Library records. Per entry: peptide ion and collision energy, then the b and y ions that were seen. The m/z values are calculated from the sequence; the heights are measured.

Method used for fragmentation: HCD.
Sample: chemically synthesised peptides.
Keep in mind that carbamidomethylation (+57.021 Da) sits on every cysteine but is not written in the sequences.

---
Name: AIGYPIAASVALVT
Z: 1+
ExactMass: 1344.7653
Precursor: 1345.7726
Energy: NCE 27
mz: [185.128, 242.150, 405.213, 502.266, 615.350, 686.387, 757.424, 844.456, 941.567, 943.525, 1014.562, 1104.630, 1127.646, 1161.651, 1226.714]
rel_int: [20, 40, 160, 250, 330, 519, 709, 320, 240, 699, 999, 10, 639, 20, 410]
label: ["b2", "b3", "b4", "b5", "b6", "b7", "b8", "b9", "y10", "b10", "b11", "y11", "b12", "y12", "b13"]

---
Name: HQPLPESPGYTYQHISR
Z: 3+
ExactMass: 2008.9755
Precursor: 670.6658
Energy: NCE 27
mz: [175.119, 256.651, 262.151, 266.125, 287.161, 375.235, 395.198, 402.212, 452.735, 472.235, 476.262, 534.267, 562.778, 604.291, 611.304, 640.353, 654.820, 702.357, 719.341, 749.852, 767.868, 789.389, 803.416, 818.381, 824.410, 872.936, 874.923, 904.464, 936.966, 943.463, 1067.527, 1106.526, 1124.548, 1207.574, 1221.601, 1308.633, 1534.729]
rel_int: [30, 20, 70, 999, 20, 70, 20, 50, 80, 20, 170, 70, 20, 30, 470, 130, 200, 100, 20, 40, 949, 180, 150, 20, 60, 869, 20, 200, 30, 100, 40, 50, 70, 20, 210, 80, 70]
label: ["y1", "y4++", "y2", "b2", "b5++", "y3", "b7++", "y6++", "y7++", "b9++", "b4", "y8++", "y9++", "b11++", "y10++", "y5", "y11++", "b6", "y12++", "b13++", "y13++", "b7", "y6", "b14++", "y14++", "y15++", "b15++", "y7", "y16++", "b9", "y8", "b10", "y9", "b11", "y10", "y11", "y13"]

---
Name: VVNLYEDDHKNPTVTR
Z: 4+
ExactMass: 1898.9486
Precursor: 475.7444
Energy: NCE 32
mz: [175.119, 199.144, 276.167, 287.171, 313.187, 375.235, 408.240, 476.283, 476.770, 492.236, 529.930, 534.283, 542.270, 543.249, 567.945, 573.336, 591.797, 656.318, 687.378, 737.850, 794.392, 815.473, 851.413, 952.532, 1182.586]
rel_int: [90, 270, 90, 120, 90, 150, 40, 110, 350, 60, 40, 120, 10, 10, 20, 509, 200, 440, 370, 999, 170, 140, 70, 40, 20]
label: ["y1", "b2", "y2", "y5++", "b3", "y3", "y7++", "y4", "y8++", "y12+++", "y13+++", "y9++", "b14+++", "b9++", "y14+++", "y5", "y10++", "y11++", "y6", "y12++", "y13++", "y7", "y14++", "y8", "y10"]

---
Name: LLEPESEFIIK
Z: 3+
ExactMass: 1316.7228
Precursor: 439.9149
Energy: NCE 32
mz: [147.113, 187.144, 227.175, 260.197, 260.678, 356.218, 373.281, 453.271, 481.763, 520.349, 649.392, 736.424, 798.388, 865.467, 962.519]
rel_int: [999, 39, 627, 823, 39, 78, 313, 39, 392, 588, 39, 176, 196, 137, 176]
label: ["y1", "y3++", "b2", "y2", "y4++", "b3", "y3", "b4", "y8++", "y4", "y5", "y6", "b7", "y7", "y8"]

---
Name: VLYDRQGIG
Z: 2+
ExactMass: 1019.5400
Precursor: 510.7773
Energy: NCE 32
mz: [213.160, 404.701, 530.305, 645.331, 808.395, 921.479]
rel_int: [190, 20, 300, 360, 999, 150]
label: ["b2", "y7++", "y5", "y6", "y7", "y8"]

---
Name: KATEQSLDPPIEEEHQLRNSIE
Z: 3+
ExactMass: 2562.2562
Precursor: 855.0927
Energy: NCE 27
mz: [498.765, 618.321, 731.405, 758.404, 797.397, 845.923, 859.463, 873.431, 903.437, 996.522]
rel_int: [45, 45, 91, 45, 91, 999, 45, 454, 45, 45]
label: ["y8++", "y5", "y6", "b7", "y13++", "y14++", "y7", "b8", "y15++", "y8"]

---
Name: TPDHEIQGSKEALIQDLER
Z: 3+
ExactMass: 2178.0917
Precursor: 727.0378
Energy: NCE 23
mz: [611.789, 660.331, 703.849, 773.415]
rel_int: [500, 500, 500, 999]
label: ["b11++", "y5", "b13++", "y6"]